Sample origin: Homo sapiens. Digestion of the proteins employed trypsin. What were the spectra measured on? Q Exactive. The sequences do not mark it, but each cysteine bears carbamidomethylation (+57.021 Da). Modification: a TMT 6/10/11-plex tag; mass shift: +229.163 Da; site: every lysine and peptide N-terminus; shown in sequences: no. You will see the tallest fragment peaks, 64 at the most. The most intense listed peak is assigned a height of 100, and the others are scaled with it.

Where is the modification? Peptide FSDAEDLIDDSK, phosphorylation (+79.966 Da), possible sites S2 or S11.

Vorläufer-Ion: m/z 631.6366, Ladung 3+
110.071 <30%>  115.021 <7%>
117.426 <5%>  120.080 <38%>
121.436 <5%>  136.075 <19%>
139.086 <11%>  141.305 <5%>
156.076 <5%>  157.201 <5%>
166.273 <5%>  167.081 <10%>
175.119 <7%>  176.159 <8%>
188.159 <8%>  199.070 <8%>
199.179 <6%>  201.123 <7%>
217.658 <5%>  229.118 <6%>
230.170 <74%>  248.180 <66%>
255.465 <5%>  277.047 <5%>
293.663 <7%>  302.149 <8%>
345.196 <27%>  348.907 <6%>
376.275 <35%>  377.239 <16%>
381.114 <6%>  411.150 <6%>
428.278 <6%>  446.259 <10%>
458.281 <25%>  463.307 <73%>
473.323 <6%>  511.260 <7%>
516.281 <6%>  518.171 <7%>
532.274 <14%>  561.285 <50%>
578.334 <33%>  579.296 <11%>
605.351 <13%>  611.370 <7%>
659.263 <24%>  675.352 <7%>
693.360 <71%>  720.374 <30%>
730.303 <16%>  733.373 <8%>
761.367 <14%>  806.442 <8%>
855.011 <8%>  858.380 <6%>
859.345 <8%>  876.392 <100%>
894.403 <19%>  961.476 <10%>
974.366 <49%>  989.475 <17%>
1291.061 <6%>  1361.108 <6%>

S2 fits y2 at 463.307, y4 at 693.360 and b6 at 974.366; the alternative, S11, fails to. Modification site S2, peptide FS[Phospho]DAEDLIDDSK.

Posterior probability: 99%
Matched peaks:
120.080  immonium F
201.123  int(DL-28)
229.118  int(DL)
230.170  tag ion
376.275  y1
377.239  b1
446.259  b2-98
463.307  y2
561.285  b3-98
578.334  y3
659.263  b3
675.352  y4-18
693.360  y4
730.303  b4
761.367  b5-98
806.442  y5
859.345  b5
876.392  b6-98
974.366  b6
989.475  b7-98